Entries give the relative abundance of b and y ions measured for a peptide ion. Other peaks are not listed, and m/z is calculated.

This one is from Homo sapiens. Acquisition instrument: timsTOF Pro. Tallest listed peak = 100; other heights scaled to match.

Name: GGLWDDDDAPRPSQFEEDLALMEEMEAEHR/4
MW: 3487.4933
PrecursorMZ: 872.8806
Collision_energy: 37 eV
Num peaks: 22
414.214 45 b4
451.195 71 y7++
512.258 63 y4
515.717 83 y8++
529.241 79 b5
581.237 57 y9++
637.779 70 y10++
641.300 57 y5
644.267 65 b6
772.341 7 y6
851.874 79 y14++
874.321 32 b8
901.383 45 y7
916.396 69 y15++
958.408 74 b17++
989.930 100 y16++
1015.922 68 b18++
1030.426 54 y8
1161.466 49 y9
1274.550 15 y10
1295.565 70 b12
1345.588 38 y11

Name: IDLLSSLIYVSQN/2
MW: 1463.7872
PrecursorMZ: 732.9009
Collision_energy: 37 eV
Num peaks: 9
342.202 29 b3
348.151 57 y3
447.220 91 y4
455.286 74 b4
610.283 76 y5
629.350 56 b6
742.435 45 b7
855.519 48 b8
1018.582 100 b9

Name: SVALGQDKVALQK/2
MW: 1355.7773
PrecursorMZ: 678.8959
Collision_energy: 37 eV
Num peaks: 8
275.171 37 y2
388.255 87 y3
459.293 100 y4
801.483 58 y7
929.541 7 y8
969.536 34 b10
986.563 27 y9
1170.684 41 y11

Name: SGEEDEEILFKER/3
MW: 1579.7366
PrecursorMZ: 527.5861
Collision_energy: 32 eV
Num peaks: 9
432.257 46 y3
532.293 42 y8++
579.325 30 y4
654.328 42 y10++
692.409 100 y5
805.493 25 y6
934.536 34 y7
1063.578 19 y8
1178.605 23 y9

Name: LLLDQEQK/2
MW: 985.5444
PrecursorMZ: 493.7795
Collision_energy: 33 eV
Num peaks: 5
404.214 95 y3
532.273 96 y4
647.299 100 y5
760.384 61 y6
873.468 76 y7

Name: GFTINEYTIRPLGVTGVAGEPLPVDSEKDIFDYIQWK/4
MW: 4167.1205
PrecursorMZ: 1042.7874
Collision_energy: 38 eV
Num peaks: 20
306.145 77 b3
598.309 100 b10++
614.306 43 y9++
662.314 40 b6
737.398 34 y5
860.457 9 b16++
909.991 75 b17++
926.425 41 b8
941.965 55 y15++
945.510 7 b18++
1038.542 46 b20++
1047.033 33 y17++
1140.065 44 y19++
1143.610 62 b22++
1175.584 73 y20++
1195.611 36 b10
1253.629 42 y22++
1304.152 74 y23++
1561.837 30 b14
1662.885 7 b15

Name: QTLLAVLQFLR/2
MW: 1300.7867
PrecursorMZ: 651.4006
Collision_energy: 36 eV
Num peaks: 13
230.114 38 b2
343.198 39 b3
435.271 30 y3
456.282 30 b4
563.330 44 y4
676.414 81 y5
739.471 9 b7
775.482 50 y6
846.520 100 y7
959.604 30 y8
1014.598 18 b9
1072.688 27 y9
1173.735 11 y10

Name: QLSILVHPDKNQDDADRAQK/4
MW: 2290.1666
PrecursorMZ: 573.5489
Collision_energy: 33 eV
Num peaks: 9
346.208 68 y3
502.310 91 y4
644.816 95 y11++
688.374 84 y6
702.329 100 y12++
750.856 71 y13++
819.385 75 y14++
918.428 29 y8
1500.704 44 y13

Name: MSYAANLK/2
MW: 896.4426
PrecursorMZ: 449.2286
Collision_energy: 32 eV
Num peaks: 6
260.197 100 y2
374.240 76 y3
445.277 63 y4
516.314 42 y5
679.377 38 y6
766.409 42 y7

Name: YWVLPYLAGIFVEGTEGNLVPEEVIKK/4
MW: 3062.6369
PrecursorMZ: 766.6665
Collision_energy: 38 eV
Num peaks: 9
449.218 57 b3
659.355 16 b5
756.917 76 y14++
821.438 100 y15++
822.419 36 b6
842.498 93 y7
870.973 38 y16++
1063.561 60 b9
1354.758 42 y12